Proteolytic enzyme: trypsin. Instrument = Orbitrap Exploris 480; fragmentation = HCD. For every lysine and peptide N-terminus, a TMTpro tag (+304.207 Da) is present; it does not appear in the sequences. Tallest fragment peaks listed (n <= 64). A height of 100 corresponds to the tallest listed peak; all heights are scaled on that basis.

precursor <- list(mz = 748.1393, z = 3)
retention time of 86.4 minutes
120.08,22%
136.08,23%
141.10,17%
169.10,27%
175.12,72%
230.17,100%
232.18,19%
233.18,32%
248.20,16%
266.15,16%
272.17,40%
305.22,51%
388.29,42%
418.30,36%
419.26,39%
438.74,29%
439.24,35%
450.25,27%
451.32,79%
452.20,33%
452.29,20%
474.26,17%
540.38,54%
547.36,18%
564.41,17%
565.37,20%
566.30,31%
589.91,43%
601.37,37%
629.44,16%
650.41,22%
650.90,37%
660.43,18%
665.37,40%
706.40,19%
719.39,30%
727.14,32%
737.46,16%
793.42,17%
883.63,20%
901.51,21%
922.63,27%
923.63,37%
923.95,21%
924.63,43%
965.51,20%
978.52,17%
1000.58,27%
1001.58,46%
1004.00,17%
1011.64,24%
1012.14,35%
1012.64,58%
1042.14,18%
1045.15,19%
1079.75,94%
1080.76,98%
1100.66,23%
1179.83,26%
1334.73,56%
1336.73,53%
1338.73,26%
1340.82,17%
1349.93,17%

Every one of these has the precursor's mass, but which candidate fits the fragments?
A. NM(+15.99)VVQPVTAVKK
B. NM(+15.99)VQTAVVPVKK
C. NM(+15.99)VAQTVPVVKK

Answer: B, NM(+15.99)VQTAVVPVKK.

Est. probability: 99%
Peak assignments: 1080.76 -> y4 13C, 1079.75 -> y4, 451.32 -> y1, 540.38 -> y4(2+), 305.22 -> whole tag, 589.91 -> y5(2+), 665.37 -> b3, 419.26 -> b1, 601.37 -> b3-64, 566.30 -> b2, 1000.58 -> b7-64, 901.51 -> b6-64, 883.63 -> y2, 965.51 -> b6, 793.42 -> b4, 629.44 -> internal PVK